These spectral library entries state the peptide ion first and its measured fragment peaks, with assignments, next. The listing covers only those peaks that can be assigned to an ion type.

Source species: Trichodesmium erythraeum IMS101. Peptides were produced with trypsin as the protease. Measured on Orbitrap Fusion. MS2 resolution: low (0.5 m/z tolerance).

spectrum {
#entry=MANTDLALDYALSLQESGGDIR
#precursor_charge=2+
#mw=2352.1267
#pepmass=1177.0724
# m/z;Abundance;Annotation
1708.7;0.22;y16+ isotope
1707.7;0.17;y16+
1636.7;0.28;y15+
1524.7;0.26;y14+ isotope
1523.6;0.68;y14+
1409.7;0.20;y13+ isotope
1408.6;0.29;y13+
1246.6;0.48;y12+ isotope
1245.5;0.55;y12+
1227.6;0.21;y12-H2O+
1174.6;0.46;y11+
1062.4;0.43;y10+ isotope
1061.5;0.90;y10+
974.5;0.20;y9+
862.4;0.19;y8+ isotope
861.3;0.53;y8+
843.4;0.17;y8-H2O+
733.4;0.18;y7+
700.3;0.24;b7-NH3+
646.2;0.25;b6+
629.3;0.21;b6-NH3+
604.2;0.28;y6+
533.2;0.32;b5+
515.2;0.33;b5-H2O+
460.3;0.18;y4+
401.2;0.21;b4-NH3+
400.2;0.19;b4-H2O+
317.1;0.17;b3+
288.1;1.00;y2+
175.1;0.32;y1+ or a2+
}
Confidence: 0.99

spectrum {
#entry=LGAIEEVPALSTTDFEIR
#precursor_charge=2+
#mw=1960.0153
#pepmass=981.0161
# m/z;Abundance;Annotation
1607.7;0.04;y14+ isotope
1606.7;0.04;y14+
1477.7;0.04;y13+
1349.6;0.08;y12+ isotope
1348.6;0.09;y12+
1249.6;1.00;y11+
1233.6;0.03;y11-NH3+ isotope
1232.6;0.06;y11-NH3+
1231.6;0.05;y11-H2O+
1153.6;0.03;y10+ isotope
1152.5;0.04;y10+
1082.5;0.04;y9+ isotope
1081.5;0.05;y9+
969.4;0.06;y8+ isotope
968.4;0.09;y8+
712.3;0.03;b7+
614.3;0.03;b6+ isotope
613.3;0.05;b6+
585.3;0.03;a6+
565.3;0.09;y4+ isotope
564.3;0.19;y4+
484.3;0.03;b5+
466.3;0.03;b5-H2O+
355.2;0.03;b4+
327.2;0.08;a4+
288.2;0.09;y2+
242.2;0.14;b3+
175.1;0.04;y1+
171.1;0.05;b2+
157.2;0.03;y1-H2O+
}
Confidence: 0.99

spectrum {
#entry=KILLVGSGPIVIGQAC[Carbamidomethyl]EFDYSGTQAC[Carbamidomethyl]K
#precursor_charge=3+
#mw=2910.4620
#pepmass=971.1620
# m/z;Abundance;Annotation
1465.5;0.27;y12+
1190.6;0.23;b12+
1176.4;0.38;y10+
1078.7;0.61;b11+ isotope
1077.7;0.89;b11+
1072.5;0.29;y19++
1030.3;0.25;y9+ isotope
1029.4;0.66;y9+
979.6;0.51;b10+ isotope
978.6;1.00;b10+
918.1;0.46;y16++
914.4;0.47;y8+
769.4;0.18;b8+ isotope
768.4;0.40;b8+
752.3;0.31;y7+ isotope
751.3;0.93;y7+
724.0;0.18;b15++
711.4;0.18;b7+
665.2;0.20;y6+ isotope
664.2;0.42;y6+
624.3;0.24;b6+ or b13++
607.3;0.35;y5+
567.4;0.34;b5+
506.2;0.28;y4+
468.3;0.18;b4+
378.2;0.35;y3+
307.1;0.44;y2+
136.0;0.19;Y immonium
}
Confidence: 0.99

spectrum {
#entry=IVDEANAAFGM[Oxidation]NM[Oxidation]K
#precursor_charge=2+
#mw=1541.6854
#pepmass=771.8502
# m/z;Abundance;Annotation
1015.4;0.31;y9+
931.4;0.20;b9+
831.3;0.20;y7+ isotope
830.3;0.66;y7+
767.4;0.47;b8-H2O+ isotope
766.3;1.00;b8-H2O+
759.2;0.65;y6+
624.3;0.22;b6-H2O+
612.3;0.41;y5+
555.1;0.27;y4+
457.2;0.31;b4+
408.2;0.26;y3+
328.1;0.32;b3+
294.1;0.30;y2+
213.2;0.28;b2+
185.1;0.72;a2+
}
Confidence: 0.99

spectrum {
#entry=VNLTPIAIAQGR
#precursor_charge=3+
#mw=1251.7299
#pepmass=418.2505
# m/z;Abundance;Annotation
825.5;0.11;y8+
709.4;0.09;b7+
615.4;0.65;y6+
544.2;0.36;y5+
431.2;1.00;y4+
428.3;0.28;b4+
414.2;0.10;y4-NH3+
411.2;0.18;b4-NH3+
410.2;0.17;b4-H2O+
360.2;0.28;y3+
327.2;0.15;b3+
232.1;0.16;y2+
214.1;0.25;b2+
175.1;0.19;y1+
158.1;0.19;y1-NH3+
157.1;0.14;y1-H2O+
}
Confidence: 0.99